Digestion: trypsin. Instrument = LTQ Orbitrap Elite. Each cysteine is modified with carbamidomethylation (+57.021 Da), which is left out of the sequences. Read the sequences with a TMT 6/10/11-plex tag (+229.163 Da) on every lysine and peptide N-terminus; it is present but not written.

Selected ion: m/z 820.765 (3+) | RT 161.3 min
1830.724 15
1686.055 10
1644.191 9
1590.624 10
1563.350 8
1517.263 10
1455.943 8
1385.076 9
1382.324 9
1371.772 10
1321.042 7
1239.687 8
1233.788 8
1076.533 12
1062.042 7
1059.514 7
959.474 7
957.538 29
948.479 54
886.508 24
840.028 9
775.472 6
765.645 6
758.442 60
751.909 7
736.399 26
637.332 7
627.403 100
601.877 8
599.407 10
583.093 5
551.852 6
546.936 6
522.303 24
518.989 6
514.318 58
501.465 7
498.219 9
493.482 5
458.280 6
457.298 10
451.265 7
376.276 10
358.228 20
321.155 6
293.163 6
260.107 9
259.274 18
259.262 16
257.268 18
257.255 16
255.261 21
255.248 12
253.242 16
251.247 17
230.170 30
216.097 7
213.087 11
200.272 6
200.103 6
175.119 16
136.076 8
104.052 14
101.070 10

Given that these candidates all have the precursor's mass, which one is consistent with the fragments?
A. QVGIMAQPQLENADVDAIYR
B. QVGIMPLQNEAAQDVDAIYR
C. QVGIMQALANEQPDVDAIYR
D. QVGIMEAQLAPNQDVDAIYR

Choice C (QVGIMQALANEQPDVDAIYR). b and y ions matched in the spectrum: 11 for A, 10 for B, 14 for C and 10 for D.

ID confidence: 0.99
Annotated peaks: 101.070 -> immonium Q, 104.052 -> immonium M, 136.076 -> immonium Y, 175.119 -> y1, 200.103 -> int. QA, 213.087 -> int. PD, 230.170 -> intact tag, 260.107 -> int. MQ, 321.155 -> y2-NH3, 358.228 -> b1, 451.265 -> y3, 457.298 -> b2, 498.219 -> int. PDVDA, 514.318 -> b3, 522.303 -> y4, 599.407 -> a4, 627.403 -> b4, 637.332 -> y5, 736.399 -> y6, 758.442 -> b5, 886.508 -> b6, 948.479 -> y8, 957.538 -> b7, 1059.514 -> y9-NH3, 1076.533 -> y9